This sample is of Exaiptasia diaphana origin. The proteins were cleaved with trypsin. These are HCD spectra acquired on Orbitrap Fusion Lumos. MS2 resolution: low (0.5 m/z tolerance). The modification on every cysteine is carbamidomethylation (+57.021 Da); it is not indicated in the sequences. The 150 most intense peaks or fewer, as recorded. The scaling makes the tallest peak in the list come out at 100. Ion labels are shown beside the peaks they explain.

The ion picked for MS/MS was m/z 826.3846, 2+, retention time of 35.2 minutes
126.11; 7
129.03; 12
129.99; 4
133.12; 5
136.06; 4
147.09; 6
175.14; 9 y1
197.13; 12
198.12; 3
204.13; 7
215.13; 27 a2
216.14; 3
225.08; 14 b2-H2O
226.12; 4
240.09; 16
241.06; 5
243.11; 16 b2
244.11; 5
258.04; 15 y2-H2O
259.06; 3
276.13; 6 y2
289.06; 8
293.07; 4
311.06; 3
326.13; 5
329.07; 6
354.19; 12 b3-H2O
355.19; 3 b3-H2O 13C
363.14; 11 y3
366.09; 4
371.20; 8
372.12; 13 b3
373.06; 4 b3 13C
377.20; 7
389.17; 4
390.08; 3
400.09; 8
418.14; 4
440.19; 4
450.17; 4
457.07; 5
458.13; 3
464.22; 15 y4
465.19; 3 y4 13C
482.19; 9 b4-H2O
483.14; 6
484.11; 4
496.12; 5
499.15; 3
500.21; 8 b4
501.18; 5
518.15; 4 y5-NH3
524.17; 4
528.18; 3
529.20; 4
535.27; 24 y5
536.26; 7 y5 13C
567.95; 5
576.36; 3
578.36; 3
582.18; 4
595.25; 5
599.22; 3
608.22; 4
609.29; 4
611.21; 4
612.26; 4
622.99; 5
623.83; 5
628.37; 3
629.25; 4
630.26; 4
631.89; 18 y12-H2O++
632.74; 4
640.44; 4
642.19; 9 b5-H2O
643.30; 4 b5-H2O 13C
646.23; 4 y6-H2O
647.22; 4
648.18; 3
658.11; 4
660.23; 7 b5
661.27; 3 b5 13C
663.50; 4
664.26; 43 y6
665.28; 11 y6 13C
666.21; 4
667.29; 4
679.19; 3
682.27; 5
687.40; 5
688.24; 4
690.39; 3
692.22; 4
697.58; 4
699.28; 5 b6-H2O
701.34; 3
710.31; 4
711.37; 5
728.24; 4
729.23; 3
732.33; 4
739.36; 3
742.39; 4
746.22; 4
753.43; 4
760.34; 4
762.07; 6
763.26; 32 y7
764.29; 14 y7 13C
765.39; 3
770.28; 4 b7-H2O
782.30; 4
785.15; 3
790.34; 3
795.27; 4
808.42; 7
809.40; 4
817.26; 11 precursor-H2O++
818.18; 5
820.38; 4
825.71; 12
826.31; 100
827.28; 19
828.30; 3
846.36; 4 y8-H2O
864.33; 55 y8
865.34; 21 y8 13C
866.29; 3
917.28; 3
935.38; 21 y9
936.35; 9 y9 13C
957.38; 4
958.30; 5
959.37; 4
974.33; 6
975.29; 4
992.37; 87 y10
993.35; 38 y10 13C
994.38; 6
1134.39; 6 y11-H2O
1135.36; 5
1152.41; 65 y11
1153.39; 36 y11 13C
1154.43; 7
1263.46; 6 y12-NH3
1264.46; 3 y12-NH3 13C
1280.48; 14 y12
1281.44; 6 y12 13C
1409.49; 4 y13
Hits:
1. ELEQCGATVEATSTR (99%)
Molecular formula: C65H110N20O28S
Theoretical neutral mass: 1650.7519 Da
Explained intensity: 55%
Protein: Uncharacterized protein (A0A913YMC4)
Protein positions: 116-130
Taxon: Exaiptasia diaphana
Neutral mass: 1650.755 Da